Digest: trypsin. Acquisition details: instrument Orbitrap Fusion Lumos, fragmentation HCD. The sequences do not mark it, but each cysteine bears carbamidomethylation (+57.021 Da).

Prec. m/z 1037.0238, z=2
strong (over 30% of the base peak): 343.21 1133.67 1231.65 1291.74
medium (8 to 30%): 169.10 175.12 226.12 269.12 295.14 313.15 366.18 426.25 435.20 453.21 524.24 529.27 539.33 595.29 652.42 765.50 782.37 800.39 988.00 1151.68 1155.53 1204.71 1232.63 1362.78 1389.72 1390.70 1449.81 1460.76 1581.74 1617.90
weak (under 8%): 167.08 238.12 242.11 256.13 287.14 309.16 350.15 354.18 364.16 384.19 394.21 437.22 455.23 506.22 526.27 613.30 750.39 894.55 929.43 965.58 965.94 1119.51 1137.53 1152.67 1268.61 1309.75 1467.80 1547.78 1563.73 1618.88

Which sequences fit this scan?
- AAASGPASASAPAAEILLT[Phospho]PAR, almost certain

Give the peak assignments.
y(11)-98: 1133.67
y(3): 343.21
y(13)-98: 1291.74
y(11): 1231.65
y(14)-98: 1362.78
y(12)-98: 1204.71
y(15)-98: 1449.81
y(4)-98: 426.25
y(13): 1389.72
y(1): 175.12
internal-GPA: 226.12
y(6)-98: 652.42
internal-ASGP: 313.15
y(17)-98: 1617.90
y(14): 1460.76
b(8)-18: 595.29
y(7)-98: 765.50
y(5)-98: 539.33
internal-PA: 169.10
internal-PAS: 256.13
internal-AASG: 287.14
y(15): 1547.78
b(6): 455.23
internal-PAS-18: 238.12
b(6)-18: 437.22
y(6): 750.39
y(9)-98: 965.58
b(7): 526.27
y(8)-98: 894.55
internal-SGP: 242.11
b(8): 613.30